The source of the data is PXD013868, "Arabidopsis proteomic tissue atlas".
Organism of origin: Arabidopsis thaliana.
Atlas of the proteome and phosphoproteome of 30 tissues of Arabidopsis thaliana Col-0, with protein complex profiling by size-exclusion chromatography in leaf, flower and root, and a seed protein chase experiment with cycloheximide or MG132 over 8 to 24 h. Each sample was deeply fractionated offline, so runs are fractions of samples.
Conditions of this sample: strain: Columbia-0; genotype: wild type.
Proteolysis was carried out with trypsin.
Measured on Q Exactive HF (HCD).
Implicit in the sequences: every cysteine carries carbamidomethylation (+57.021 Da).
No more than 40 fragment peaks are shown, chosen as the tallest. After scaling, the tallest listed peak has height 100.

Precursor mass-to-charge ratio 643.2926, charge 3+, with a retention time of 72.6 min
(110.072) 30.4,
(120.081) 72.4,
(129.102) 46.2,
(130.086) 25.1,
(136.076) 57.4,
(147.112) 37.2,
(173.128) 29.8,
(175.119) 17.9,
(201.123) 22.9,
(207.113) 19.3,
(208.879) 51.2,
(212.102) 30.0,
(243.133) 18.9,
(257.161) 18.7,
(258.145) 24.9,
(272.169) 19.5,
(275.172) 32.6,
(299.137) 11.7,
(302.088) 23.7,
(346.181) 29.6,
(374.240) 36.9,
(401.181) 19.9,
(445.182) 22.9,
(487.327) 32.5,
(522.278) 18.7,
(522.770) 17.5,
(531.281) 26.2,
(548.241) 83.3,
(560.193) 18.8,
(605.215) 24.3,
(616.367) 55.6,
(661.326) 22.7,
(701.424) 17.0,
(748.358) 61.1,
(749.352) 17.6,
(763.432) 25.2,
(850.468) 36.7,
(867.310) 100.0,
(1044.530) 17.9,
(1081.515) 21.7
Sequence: GSYHCFDPNSFEIVQK
Estimated confidence: high
Modifications: only the fixed ones
Error: -0.6 ppm
Explained intensity: 65%
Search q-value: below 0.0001
Precursor neutral mass: 1926.856 Da
Residues the ladder does not order: G1-H4, F6-D7, P8-N9
Explained peaks: 110.072 (imm. H) | 120.081 (imm. F) | 129.102 (y1-H2O) | 130.086 (y1-NH3) | 136.076 (imm. Y) | 147.112 (y1) | 212.102 (internal PN) | 243.133 (internal EI) | 257.161 (y2-H2O) | 258.145 (y2-NH3) | 275.172 (y2) | 299.137 (internal PNS) | 374.240 (y3) | 445.182 (b4) | 487.327 (y4) | 522.278 (y9-H2O(2+)) | 522.770 (y9-NH3(2+)) | 531.281 (y9(2+)) | 560.193 (internal HCFD) | 605.215 (b5) | 616.367 (y5) | 763.432 (y6) | 850.468 (y7) | 867.310 (b7) | 1044.530 (y9-NH3)